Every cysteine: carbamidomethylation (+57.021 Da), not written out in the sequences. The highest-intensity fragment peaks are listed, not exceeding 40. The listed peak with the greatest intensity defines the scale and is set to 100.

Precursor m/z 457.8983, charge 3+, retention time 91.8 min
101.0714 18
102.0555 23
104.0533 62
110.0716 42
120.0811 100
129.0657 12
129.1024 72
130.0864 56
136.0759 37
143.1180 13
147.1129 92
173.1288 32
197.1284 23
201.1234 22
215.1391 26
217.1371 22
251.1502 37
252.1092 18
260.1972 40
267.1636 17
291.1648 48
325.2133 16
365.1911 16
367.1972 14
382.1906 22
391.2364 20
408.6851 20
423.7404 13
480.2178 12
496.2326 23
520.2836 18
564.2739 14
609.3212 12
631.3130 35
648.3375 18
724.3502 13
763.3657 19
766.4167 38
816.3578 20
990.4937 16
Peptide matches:
#1 MLHNIDQEMLK - 0.99
PTMs: none
Elemental formula: C58H98N16O18S2
Monoisotopic mass: 1370.6686 Da
Matched intensity: 62%
Bond coverage: 9 of 10
Species: Homo sapiens
Precursor neutral mass: 1370.673 Da
Residues the ladder does not order: M1-L2
Matched peaks:
- 101.07: imm. Q
- 102.06: imm. E
- 104.05: imm. M
- 110.07: imm. H
- 129.10: y1-H2O
- 130.09: y1-NH3
- 147.11: y1
- 217.14: a2
- 251.15: internal LH
- 252.11: internal HN
- 260.20: y2
- 365.19: internal LHN
- 382.19: b3
- 391.24: y3
- 480.22: internal HNID
- 496.23: b4
- 520.28: y4
- 564.27: y9^2+
- 609.32: b5
- 631.31: y5-NH3
- 648.34: y5
- 724.35: b6
- 763.37: y6
- 990.49: y8

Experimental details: The sample was obtained from Homo sapiens. Conditions of this sample: material: colorectal tissue, microdissected cells (FFPE); clinical group: adenoma. The spectra were recorded with HCD fragmentation.